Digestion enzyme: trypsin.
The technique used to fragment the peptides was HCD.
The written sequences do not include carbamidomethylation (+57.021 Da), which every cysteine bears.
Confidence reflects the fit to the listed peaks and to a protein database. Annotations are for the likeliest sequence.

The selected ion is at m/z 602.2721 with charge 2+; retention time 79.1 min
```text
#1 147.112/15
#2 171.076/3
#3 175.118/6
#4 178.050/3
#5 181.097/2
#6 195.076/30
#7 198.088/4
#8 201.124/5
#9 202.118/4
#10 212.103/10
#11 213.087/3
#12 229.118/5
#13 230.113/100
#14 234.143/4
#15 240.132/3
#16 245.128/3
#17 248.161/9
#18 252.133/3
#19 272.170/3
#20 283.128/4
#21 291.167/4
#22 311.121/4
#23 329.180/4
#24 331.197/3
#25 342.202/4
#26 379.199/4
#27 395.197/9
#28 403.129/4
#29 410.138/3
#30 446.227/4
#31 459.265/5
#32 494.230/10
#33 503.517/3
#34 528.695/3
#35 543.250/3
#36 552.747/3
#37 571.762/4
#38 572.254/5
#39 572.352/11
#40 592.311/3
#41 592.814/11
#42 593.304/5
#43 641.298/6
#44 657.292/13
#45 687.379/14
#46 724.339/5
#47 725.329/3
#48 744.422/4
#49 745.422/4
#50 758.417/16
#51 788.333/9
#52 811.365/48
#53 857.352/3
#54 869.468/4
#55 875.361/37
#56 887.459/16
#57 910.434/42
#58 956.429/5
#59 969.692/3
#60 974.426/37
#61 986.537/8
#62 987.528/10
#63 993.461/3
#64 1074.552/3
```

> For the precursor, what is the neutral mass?
Evaluating 2 × (m/z − 1.00728) gives 1202.530 Da.

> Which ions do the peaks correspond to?
- y1+ +K, 147.11
- y2+ +T, 248.16
- y3+ +M, 379.20
- y4+ +D, 494.23
- y5+ +F, 641.30
- y6+ +M[Oxidation], 788.33
- y7+ +S, 875.36
- y8+ +V, 974.43
- b2+ +TQ, 230.11
- b3+ +V, 329.18
- y7-CH4SO+, 811.37
- y7-H2O+, 857.35
- y8-CH4SO+, 910.43
- y8-H2O+, 956.43
- b2-H2O+, 212.10
- b2-NH3+, 213.09
- a2+, 202.12
- int. M[Oxidation]FD, 410.14

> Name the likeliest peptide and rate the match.
1. TQVSM[Oxidation]FDMTK (fairly high)
2. TQVSMFDM[Oxidation]TK (very low)
Localization is not certain.